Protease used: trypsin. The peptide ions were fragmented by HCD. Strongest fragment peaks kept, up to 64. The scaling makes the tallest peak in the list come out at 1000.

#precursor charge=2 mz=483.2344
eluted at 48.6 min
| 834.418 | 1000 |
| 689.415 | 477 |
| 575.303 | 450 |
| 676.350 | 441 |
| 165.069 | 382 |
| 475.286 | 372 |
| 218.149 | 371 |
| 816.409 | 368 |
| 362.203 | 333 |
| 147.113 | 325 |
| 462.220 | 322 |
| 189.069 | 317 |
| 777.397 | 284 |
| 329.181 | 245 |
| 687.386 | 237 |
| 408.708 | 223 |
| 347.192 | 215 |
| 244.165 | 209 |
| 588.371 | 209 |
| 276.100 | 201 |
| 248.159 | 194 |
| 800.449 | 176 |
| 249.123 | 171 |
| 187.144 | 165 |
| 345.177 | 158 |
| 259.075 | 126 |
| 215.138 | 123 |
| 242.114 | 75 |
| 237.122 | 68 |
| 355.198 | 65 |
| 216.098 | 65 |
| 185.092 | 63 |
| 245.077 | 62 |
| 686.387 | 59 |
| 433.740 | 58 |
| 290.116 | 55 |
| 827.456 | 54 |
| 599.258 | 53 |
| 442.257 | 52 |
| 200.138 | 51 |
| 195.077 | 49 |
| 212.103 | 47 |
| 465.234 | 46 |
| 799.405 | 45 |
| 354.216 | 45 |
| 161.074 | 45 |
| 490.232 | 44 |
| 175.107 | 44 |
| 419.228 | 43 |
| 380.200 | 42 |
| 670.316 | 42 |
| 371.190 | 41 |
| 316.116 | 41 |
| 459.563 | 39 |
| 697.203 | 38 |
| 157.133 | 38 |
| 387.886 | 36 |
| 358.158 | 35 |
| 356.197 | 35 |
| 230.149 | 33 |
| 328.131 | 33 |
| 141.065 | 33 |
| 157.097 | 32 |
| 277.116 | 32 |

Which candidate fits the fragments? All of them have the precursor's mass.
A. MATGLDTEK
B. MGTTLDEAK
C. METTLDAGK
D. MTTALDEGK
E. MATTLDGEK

Select B (MGTTLDEAK). Matches (b and y ions) = 2 for A, 10 for B, 2 for C, 2 for D and 2 for E.

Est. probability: 99%
Ion assignments: y8 = 834.418 | y5 = 575.303 | y6 = 676.350 | y2 = 218.149 | y8-H2O = 816.409 | y1 = 147.113 | y4 = 462.220 | b2 = 189.069 | y7 = 777.397 | y3-H2O = 329.181 | y8-H2O²⁺ = 408.708 | y3 = 347.192 | int TL-CO = 187.144 | int TL = 215.138 | int DE = 245.077 | b3 = 290.116 | y2-H2O = 200.138 | a2 = 161.074 | y7-H2O²⁺ = 380.200 | int DEA = 316.116 | int LDE = 358.158
Probably co-isolated: M(ox)QTIINTK/2 at m/z 482.76, with y2 = 248.159 | b2 = 276.100 | y3 = 362.203 | y4 = 475.286 | b4 = 490.232 | y5 = 588.371 | y6 = 689.415